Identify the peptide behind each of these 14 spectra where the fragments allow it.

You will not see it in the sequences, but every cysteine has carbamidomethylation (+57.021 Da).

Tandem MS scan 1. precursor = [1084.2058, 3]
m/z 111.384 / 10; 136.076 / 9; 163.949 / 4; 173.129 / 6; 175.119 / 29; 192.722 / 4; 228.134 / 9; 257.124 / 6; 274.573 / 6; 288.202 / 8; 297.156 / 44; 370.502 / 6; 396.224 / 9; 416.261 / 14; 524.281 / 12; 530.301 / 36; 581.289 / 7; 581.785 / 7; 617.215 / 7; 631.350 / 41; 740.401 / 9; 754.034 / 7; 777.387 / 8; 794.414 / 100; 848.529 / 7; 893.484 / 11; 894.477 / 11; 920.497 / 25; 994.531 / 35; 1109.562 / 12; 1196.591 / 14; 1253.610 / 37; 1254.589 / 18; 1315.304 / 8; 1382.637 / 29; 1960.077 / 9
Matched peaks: 175.119: y1 | 288.202: y2 | 416.261: y4 | 530.301: y5 | 631.350: y6 | 794.414: y7 | 893.484: y8 | 994.531: y9 | 1109.562: y10 | 1196.591: y11 | 1253.610: y12 | 1382.637: y13 | 920.497: b8 | 777.387: y7-NH3 | 173.129: a2 | 228.134: VQ internal | 257.124: QQ internal | 297.156: PAQ internal | 396.224: PAQV internal | 524.281: PAQVQ internal | 136.076: immonium Y
Proposed sequence: TVQQVQHVYPAQVQYVEGSDTVYTNGAIR, probability 90%
Elemental formula: C143H220N40O47
Intensity explained: 80%

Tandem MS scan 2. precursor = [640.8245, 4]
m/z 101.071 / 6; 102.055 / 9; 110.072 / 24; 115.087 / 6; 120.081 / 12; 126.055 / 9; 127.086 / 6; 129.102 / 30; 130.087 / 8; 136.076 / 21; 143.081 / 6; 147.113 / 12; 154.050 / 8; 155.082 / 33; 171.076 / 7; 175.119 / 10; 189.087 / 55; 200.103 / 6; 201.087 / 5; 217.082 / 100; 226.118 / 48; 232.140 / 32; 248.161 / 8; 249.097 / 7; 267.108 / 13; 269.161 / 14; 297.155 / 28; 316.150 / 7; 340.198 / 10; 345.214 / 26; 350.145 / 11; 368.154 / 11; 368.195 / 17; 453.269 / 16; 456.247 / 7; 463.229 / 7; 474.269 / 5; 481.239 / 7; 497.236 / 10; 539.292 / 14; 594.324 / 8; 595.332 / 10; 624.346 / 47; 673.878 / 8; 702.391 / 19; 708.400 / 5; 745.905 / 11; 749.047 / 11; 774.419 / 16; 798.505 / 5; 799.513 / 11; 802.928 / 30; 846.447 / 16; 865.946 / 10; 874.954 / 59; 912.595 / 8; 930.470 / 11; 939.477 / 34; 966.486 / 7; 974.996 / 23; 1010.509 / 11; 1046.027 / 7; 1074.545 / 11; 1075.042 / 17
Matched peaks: 175.119: y1 | 232.140: y2 | 474.269: y4 | 453.269: y7++ | 539.292: y9++ | 624.346: y11++ | 673.878: y12++ | 702.391: y13++ | 745.905: y14++ | 774.419: y15++ | 802.928: y16++ | 846.447: y17++ | 874.954: y18++ | 939.477: y19++ | 974.996: y20++ | 1010.509: y21++ | 1046.027: y22++ | 1074.545: y23++ | 749.047: y24+++ | 217.082: b2 | 316.150: b3 | 865.946: y18-H2O++ | 930.470: y19-H2O++ | 966.486: y20-NH3++ | 189.087: a2 | 115.087: AA-CO internal | 127.086: PG-CO internal | 143.081: AA internal | 155.082: PG internal | 200.103: GAA internal | 201.087: AE internal | 226.118: PGA internal | 297.155: PGAA internal | 368.195: PGAAA internal | 497.236: PGAAAE internal | 102.055: immonium E | 120.081: immonium F | 1075.042: y23++ isotope
Proposed sequence: SEVPGAAAEGSGGSGVGIGDRFKIEGR, probability 99%
Elemental formula: C107H174N34O39
Intensity explained: 72%

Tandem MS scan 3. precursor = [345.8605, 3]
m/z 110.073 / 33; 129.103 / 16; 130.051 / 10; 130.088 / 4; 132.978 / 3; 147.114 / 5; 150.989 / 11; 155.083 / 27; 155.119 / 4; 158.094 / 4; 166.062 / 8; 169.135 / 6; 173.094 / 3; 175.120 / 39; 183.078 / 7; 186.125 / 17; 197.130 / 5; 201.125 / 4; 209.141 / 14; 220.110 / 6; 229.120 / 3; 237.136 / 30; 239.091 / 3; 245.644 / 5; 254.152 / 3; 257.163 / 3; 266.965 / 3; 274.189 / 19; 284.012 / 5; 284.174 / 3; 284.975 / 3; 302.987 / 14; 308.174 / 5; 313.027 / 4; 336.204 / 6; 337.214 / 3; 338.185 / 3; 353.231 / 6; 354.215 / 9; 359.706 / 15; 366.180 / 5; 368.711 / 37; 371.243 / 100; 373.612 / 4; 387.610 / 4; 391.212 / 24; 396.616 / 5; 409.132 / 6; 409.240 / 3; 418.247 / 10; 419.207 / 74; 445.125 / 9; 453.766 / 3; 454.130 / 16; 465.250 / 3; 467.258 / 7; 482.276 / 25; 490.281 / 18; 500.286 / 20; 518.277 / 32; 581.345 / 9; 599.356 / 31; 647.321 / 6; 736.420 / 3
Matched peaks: 175.120: y1 | 274.189: y2 | 371.243: y3 | 186.125: y3++ | 500.286: y4 | 599.356: y5 | 736.420: y6 | 368.711: y6++ | 418.247: y7++ | 453.766: y8++ | 158.094: y1-NH3 | 257.163: y2-NH3 | 353.231: y3-H2O | 354.215: y3-NH3 | 482.276: y4-H2O | 581.345: y5-H2O | 359.706: y6-H2O++ | 409.240: y7-H2O++ | 183.078: b2-H2O | 419.207: b4-H2O | 518.277: b5-H2O | 647.321: b6-H2O | 173.094: a2 | 169.135: PV-CO internal | 197.130: PV internal | 201.125: VE-CO internal | 209.141: VH-CO internal | 229.120: VE internal | 237.136: VH internal | 308.174: AVH internal | 336.204: VHV internal | 366.180: HVE internal | 465.250: VHVE internal | 110.073: immonium H
Proposed sequence: EAVHVEPVR, probability 99%
Elemental formula: C45H74N14O14
Intensity explained: 71%

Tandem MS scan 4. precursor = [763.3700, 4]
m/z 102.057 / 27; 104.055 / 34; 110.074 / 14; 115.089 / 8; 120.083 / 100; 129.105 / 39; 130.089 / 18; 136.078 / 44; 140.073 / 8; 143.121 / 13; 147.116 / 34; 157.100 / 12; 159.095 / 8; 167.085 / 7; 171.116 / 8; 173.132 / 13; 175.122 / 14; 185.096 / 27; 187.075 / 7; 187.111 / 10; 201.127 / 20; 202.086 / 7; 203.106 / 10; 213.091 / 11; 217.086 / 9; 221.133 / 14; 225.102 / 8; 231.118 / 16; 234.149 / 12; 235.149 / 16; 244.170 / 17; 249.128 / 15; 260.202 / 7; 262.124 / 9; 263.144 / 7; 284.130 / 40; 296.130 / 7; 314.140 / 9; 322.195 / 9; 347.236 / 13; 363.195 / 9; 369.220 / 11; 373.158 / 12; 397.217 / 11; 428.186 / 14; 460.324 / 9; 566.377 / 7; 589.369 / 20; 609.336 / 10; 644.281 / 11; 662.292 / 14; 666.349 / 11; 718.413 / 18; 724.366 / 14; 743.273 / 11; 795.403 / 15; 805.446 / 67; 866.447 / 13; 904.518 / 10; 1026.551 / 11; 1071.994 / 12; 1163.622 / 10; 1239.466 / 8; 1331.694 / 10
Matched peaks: 147.116: y1 | 260.202: y2 | 347.236: y3 | 460.324: y4 | 589.369: y5 | 718.413: y6 | 805.446: y7 | 904.518: y8 | 1331.694: y13 | 666.349: y13++ | 284.130: b3 | 397.217: b4 | 129.105: y1-H2O | 130.089: y1-NH3 | 866.447: b8-H2O | 369.220: a4 | 202.086: SGG internal | 428.186: PSGGE internal | 102.057: immonium E | 120.083: immonium F
Proposed sequence: PEGLEKETTFNSLLCPSGGEVSEELSLK, probability 60% / other, probability 40%

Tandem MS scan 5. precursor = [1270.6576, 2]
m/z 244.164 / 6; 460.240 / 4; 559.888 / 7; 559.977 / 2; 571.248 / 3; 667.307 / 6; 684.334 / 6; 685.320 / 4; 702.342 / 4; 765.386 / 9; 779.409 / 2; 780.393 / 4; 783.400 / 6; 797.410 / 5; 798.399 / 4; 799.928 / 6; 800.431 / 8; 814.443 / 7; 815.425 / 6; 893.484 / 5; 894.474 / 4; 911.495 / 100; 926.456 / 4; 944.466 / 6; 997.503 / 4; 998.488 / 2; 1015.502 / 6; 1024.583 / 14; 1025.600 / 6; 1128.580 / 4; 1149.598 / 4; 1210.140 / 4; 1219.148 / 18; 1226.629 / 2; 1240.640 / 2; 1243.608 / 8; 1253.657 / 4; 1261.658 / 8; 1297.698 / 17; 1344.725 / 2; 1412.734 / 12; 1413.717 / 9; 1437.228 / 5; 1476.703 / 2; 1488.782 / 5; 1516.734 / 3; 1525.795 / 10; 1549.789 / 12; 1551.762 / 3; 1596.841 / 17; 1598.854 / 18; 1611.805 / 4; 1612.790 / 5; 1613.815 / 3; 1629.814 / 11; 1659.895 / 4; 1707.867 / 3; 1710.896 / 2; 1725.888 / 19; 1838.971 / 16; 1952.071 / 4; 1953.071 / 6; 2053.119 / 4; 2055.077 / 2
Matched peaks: 460.240: y4 | 814.443: y7 | 911.495: y8 | 1024.583: y9 | 1297.698: y11 | 1412.734: y12 | 1525.795: y13 | 1596.841: y14 | 1725.888: y15 | 1838.971: y16 | 1952.071: y17 | 2053.119: y18 | 1149.598: y21++ | 702.342: b8 | 815.425: b9 | 944.466: b10 | 1015.502: b11 | 1128.580: b12 | 1243.608: b13 | 1516.734: b15 | 1629.814: b16 | 893.484: y8-H2O | 894.474: y8-NH3 | 1707.867: y15-H2O | 571.248: b7-H2O | 684.334: b8-H2O | 685.320: b8-NH3 | 797.410: b9-H2O | 798.399: b9-NH3 | 926.456: b10-H2O | 997.503: b11-H2O | 998.488: b11-NH3 | 1611.805: b16-H2O | 1612.790: b16-NH3 | 1261.658: precursor-H2O++ | 1953.071: y17 isotope
Proposed sequence: GNASGTTLLEALDCILPPTRPTDK, probability 99%
Elemental formula: C108H182N30O38S
Intensity explained: 68%

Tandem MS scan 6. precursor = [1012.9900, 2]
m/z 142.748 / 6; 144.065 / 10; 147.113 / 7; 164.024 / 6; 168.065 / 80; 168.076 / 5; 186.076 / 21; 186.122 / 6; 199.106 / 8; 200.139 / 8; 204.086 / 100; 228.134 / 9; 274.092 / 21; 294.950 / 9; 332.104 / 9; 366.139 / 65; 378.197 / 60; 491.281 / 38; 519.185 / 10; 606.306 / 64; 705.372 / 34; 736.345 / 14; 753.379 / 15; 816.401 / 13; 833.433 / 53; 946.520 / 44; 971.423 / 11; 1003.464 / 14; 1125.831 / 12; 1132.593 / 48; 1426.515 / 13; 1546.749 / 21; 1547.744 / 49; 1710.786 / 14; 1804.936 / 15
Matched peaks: 147.113: y1 | 378.197: y4 | 491.281: y5 | 606.306: y6 | 705.372: y7 | 833.433: y8 | 946.520: y9 | 1132.593: y10 | 1546.749: y14 | 228.134: b3 | 816.401: y8-NH3 | 200.139: a3 | 1547.744: y14 isotope
Proposed sequence: VAGSYGNDQWLQVDLGSSK with an M+1 precursor, probability 85% / other, probability 15%
Elemental formula: C88H134N24O31
Intensity explained: 49%

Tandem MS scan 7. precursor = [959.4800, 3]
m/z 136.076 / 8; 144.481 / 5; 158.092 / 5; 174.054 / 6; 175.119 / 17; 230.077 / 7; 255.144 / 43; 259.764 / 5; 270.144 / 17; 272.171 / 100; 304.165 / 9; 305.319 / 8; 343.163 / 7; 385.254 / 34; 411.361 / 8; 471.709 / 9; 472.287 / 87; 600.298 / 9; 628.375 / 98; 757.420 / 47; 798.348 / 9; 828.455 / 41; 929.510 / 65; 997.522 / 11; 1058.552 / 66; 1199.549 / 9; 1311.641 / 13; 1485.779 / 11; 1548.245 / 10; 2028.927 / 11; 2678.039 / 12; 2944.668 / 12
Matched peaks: 175.119: y1 | 272.171: y2 | 385.254: y3 | 472.287: y4 | 628.375: y6 | 757.420: y7 | 828.455: y8 | 929.510: y9 | 1058.552: y10 | 158.092: y1-NH3 | 255.144: y2-NH3 | 230.077: DN internal | 270.144: PAT internal | 343.163: LDN internal | 136.076: immonium Y
Proposed sequence: TTRASPATVQ(deam)WLLDNYETAEGVSLPR, probability 45% / TTRASPATVQWLLDN(deam)YETAEGVSLPR, probability 35% / other, probability 20%

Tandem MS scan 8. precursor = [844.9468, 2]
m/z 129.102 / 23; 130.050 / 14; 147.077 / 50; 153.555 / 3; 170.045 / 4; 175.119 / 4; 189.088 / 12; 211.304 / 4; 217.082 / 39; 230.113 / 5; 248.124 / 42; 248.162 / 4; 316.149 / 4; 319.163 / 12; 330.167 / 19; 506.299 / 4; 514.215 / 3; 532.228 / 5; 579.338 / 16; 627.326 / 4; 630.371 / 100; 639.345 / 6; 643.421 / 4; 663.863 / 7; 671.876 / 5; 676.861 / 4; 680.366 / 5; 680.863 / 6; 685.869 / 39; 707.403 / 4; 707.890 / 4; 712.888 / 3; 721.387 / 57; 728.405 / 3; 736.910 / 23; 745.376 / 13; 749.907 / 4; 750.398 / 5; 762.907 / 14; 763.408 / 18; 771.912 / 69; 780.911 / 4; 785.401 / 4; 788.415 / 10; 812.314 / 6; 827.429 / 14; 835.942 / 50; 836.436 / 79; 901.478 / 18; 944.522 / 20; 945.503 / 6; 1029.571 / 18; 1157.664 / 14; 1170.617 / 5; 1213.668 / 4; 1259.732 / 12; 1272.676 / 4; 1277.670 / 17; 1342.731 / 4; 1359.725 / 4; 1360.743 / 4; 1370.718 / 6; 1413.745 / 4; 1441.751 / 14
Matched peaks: 147.077: y1 | 248.124: y2 | 319.163: y3 | 745.376: y7 | 901.478: y8 | 1029.571: y9 | 1157.664: y10 | 579.338: y10++ | 1359.725: y12 | 680.366: y12++ | 736.910: y13++ | 217.082: b2 | 330.167: b3 | 532.228: b5 | 788.415: b7 | 944.522: b8 | 1170.617: b10 | 1370.718: b12 | 685.869: b12++ | 1441.751: b13 | 721.387: b13++ | 771.912: b14++ | 130.050: y1-NH3 | 230.113: y2-H2O | 728.405: y13-NH3++ | 514.215: b5-H2O | 627.326: b11-H2O++ | 676.861: b12-H2O++ | 762.907: b14-H2O++ | 763.408: b14-NH3++ | 189.088: a2 | 1342.731: a12 | 835.942: precursor-H2O++ | 836.436: precursor-NH3++ | 316.149: LSD internal | 680.863: y12++ isotope
Proposed sequence: SELSDKKRPETVATQ, probability 99%
Elemental formula: C70H121N21O27
Intensity explained: 73%

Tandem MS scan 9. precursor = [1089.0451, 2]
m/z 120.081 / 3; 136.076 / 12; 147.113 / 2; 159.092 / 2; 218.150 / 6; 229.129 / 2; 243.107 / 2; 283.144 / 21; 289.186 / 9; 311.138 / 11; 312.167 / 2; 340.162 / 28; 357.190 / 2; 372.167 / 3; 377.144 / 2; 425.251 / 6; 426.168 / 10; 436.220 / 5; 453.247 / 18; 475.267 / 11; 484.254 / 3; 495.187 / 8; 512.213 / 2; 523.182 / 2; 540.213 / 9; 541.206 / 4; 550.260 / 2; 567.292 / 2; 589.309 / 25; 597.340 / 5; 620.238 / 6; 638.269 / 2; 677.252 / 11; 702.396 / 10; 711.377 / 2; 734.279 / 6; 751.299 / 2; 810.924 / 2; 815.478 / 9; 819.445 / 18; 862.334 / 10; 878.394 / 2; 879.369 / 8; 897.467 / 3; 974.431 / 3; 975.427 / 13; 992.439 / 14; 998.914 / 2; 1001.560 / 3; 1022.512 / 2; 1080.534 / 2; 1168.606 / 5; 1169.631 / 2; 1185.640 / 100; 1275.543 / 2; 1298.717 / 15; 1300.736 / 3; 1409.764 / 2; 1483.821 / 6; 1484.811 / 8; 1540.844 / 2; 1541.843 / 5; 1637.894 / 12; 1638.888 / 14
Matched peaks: 147.113: y1 | 218.150: y2 | 289.186: y3 | 475.267: y4 | 589.309: y5 | 702.396: y6 | 815.478: y7 | 1001.560: y8 | 1185.640: y10 | 1298.717: y11 | 1483.821: y13 | 1540.844: y14 | 1637.894: y15 | 819.445: y15++ | 311.138: b2 | 426.168: b3 | 540.213: b4 | 751.299: b7 | 879.369: b8 | 992.439: b9 | 1168.606: y10-NH3 | 1409.764: y12-NH3 | 810.924: y15-NH3++ | 523.182: b4-NH3 | 620.238: b5-NH3 | 677.252: b6-NH3 | 734.279: b7-NH3 | 862.334: b8-NH3 | 974.431: b9-H2O | 975.427: b9-NH3 | 283.144: a2 | 512.213: a4 | 1080.534: precursor-NH3++ | 243.107: GGQ internal | 340.162: PGGQ internal | 372.167: NWA internal | 377.144: FDN internal | 453.247: PGGQI internal | 484.254: IPSW internal | 597.340: PSWLI internal | 120.081: immonium F | 136.076: immonium Y | 159.092: immonium W | 1484.811: y13 isotope | 1638.888: y15 isotope
Proposed sequence: YFDNPGGQIPSWLINWAAK, probability 99%
Elemental formula: C104H145N25O27
Intensity explained: 89%

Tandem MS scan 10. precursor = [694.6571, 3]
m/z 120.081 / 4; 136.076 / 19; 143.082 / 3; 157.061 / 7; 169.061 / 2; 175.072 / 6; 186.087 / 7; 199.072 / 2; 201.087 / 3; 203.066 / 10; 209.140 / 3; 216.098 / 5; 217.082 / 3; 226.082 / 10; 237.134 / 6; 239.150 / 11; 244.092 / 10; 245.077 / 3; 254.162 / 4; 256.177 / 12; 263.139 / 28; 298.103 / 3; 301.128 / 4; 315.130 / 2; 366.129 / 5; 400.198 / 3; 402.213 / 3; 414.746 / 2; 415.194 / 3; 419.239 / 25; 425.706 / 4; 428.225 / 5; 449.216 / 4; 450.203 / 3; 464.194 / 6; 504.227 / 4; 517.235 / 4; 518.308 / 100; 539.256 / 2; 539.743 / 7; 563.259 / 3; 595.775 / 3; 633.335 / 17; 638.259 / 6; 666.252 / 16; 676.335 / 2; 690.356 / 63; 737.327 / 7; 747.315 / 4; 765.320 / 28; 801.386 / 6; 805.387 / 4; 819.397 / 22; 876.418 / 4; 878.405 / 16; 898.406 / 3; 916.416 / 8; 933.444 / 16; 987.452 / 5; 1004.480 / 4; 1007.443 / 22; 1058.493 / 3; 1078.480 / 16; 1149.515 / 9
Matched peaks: 263.139: y2 | 419.239: y3 | 518.308: y4 | 633.335: y5 | 690.356: y6 | 819.397: y7 | 933.444: y8 | 1004.480: y9 | 203.066: b2 | 366.129: b3 | 666.252: b5 | 765.320: b6 | 878.405: b7 | 1007.443: b8 | 504.227: b8++ | 1078.480: b9 | 539.743: b9++ | 1149.515: b10 | 402.213: y3-NH3 | 801.386: y7-H2O | 916.416: y8-NH3 | 987.452: y9-NH3 | 1058.493: y10-NH3 | 747.315: b6-H2O | 175.072: a2 | 638.259: a5 | 737.327: a6 | 143.082: AA internal | 186.087: AN internal | 201.087: EA internal | 209.140: HV-CO internal | 216.098: NE-CO internal | 226.082: NE-H2O internal | 237.134: HV internal | 244.092: NE internal | 254.162: RP internal | 256.177: VR internal | 301.128: YH internal | 315.130: ANE internal | 400.198: YHV internal | 428.225: GDVR internal | 464.194: YYH internal | 563.259: YYHV internal | 120.081: immonium F | 136.076: immonium Y
Proposed sequence: SDYYHVLEAANEGDVRPF, probability 99%
Elemental formula: C93H132N24O31
Intensity explained: 89%

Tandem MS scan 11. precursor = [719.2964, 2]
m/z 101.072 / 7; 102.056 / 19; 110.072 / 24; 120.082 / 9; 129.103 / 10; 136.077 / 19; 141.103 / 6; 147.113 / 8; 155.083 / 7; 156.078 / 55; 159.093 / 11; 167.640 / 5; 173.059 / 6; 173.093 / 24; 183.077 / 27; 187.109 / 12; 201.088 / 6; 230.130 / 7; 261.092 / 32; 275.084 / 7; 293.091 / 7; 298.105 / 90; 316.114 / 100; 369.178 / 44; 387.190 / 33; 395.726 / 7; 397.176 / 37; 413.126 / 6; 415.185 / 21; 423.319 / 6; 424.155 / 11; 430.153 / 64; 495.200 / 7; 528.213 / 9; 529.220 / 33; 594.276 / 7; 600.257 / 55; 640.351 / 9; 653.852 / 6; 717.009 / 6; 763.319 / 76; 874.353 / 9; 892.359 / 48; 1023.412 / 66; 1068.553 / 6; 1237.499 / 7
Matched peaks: 156.078: y1 | 430.153: y3 | 529.220: y4 | 600.257: y5 | 763.319: y6 | 892.359: y7 | 1023.412: y8 | 1237.499: y10 | 201.088: b2 | 316.114: b3 | 415.185: b4 | 413.126: y3-NH3 | 874.353: y7-H2O | 183.077: b2-H2O | 298.105: b3-H2O | 397.176: b4-H2O | 528.213: b5-H2O | 102.056: a1 | 173.093: a2 | 387.190: a4 | 261.092: ME internal | 275.084: NC internal | 424.155: MEY internal | 110.072: immonium H | 136.077: immonium Y
Proposed sequence: EADVMEYAVNCH, probability 99%
Elemental formula: C59H88N16O22S2
Intensity explained: 82%

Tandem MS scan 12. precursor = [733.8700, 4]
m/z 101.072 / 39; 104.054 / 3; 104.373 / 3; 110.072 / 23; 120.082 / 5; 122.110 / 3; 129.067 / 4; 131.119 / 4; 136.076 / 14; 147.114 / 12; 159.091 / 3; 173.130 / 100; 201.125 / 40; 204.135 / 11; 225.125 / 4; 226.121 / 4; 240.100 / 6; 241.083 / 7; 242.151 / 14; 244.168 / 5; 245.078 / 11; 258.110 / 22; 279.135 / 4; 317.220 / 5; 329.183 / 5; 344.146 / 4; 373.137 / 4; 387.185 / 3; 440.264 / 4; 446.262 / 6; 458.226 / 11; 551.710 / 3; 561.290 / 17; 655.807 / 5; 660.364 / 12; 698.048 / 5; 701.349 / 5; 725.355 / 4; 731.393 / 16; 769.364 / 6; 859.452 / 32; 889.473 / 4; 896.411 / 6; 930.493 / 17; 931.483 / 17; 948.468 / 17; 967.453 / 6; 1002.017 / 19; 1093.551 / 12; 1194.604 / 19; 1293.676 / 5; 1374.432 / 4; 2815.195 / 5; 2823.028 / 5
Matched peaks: 147.114: y1 | 204.135: y2 | 317.220: y3 | 446.262: y4 | 561.290: y5 | 660.364: y6 | 731.393: y7 | 859.452: y9 | 930.493: y10 | 1093.551: y11 | 1194.604: y12 | 1293.676: y13 | 889.473: y17++ | 1002.017: y19++ | 201.125: b2 | 329.183: b3 | 458.226: b4 | 173.130: a2 | 129.067: AG internal | 226.121: QP internal | 240.100: QE-H2O internal | 242.151: LQ internal | 245.078: DE internal | 258.110: QE internal | 344.146: EVD internal | 373.137: DEQ internal | 101.072: immonium Q | 110.072: immonium H | 136.076: immonium Y
Proposed sequence: SLQEVDEQPQHPLHVTYAGAAVDELGK with an M+1 precursor, probability 80% / SLQEVDEQ(deam)PQHPLHVTYAGAAVDELGK, probability 5%

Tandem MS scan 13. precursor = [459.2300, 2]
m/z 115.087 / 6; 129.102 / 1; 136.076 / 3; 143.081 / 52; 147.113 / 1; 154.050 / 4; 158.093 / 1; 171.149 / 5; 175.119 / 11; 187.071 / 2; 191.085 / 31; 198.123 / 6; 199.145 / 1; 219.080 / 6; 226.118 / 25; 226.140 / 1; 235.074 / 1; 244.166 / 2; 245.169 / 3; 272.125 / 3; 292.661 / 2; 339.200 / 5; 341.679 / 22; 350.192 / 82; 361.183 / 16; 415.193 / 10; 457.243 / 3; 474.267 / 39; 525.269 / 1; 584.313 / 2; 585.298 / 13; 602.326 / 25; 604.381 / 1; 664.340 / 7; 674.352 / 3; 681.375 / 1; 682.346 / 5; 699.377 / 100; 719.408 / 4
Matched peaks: 175.119: y1 | 361.183: y3 | 474.267: y4 | 602.326: y5 | 699.377: y6 | 350.192: y6++ | 219.080: b2 | 158.093: y1-NH3 | 457.243: y4-NH3 | 584.313: y5-H2O | 585.298: y5-NH3 | 292.661: y5-H2O++ | 682.346: y6-NH3 | 341.679: y6-NH3++ | 191.085: a2 | 187.071: GE internal | 198.123: PQ-CO internal | 226.118: PQ internal | 339.200: PQL internal | 525.269: PQLGE internal
Proposed sequence: SMPQLGER, probability 99%
Elemental formula: C37H64N12O13S
Intensity explained: 78%

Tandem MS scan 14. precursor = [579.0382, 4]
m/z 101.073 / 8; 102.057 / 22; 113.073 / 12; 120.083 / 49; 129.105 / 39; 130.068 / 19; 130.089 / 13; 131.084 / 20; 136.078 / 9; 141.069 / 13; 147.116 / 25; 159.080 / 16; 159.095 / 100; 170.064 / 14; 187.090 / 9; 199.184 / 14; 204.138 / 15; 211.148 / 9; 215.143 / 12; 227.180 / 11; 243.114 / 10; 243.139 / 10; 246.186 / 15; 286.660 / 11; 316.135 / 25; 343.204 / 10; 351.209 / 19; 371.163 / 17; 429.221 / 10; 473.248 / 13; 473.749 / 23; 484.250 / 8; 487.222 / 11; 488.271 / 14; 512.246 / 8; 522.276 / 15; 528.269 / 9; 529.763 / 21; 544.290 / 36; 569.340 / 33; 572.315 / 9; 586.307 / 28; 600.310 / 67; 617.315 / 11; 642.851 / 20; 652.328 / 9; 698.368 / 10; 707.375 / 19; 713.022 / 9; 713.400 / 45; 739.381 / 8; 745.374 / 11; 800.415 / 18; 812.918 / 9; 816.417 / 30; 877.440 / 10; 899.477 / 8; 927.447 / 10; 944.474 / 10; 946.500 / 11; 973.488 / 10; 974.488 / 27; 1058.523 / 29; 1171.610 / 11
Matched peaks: 147.116: y1 | 204.138: y2 | 351.209: y3 | 488.271: y4 | 617.315: y5 | 745.374: y6 | 816.417: y7 | 944.474: y8 | 1058.523: y9 | 529.763: y9++ | 1171.610: y10 | 586.307: y10++ | 642.851: y11++ | 707.375: y12++ | 800.415: y13++ | 487.222: b5 | 600.310: b6 | 713.400: b7 | 899.477: b8 | 129.105: y1-H2O | 130.089: y1-NH3 | 927.447: y8-NH3 | 698.368: y12-H2O++ | 113.073: b3-H2O++ | 572.315: a6 | 429.221: IWE internal | 101.073: immonium Q | 102.057: immonium E | 120.083: immonium F | 159.095: immonium W
Proposed sequence: GGKEDLIWELLNQAQEHFGK with an M+1 precursor, probability 90%
Elemental formula: C104H158N28O32
Intensity explained: 59%

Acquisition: Sample species: Homo sapiens. Fragmentation by HCD.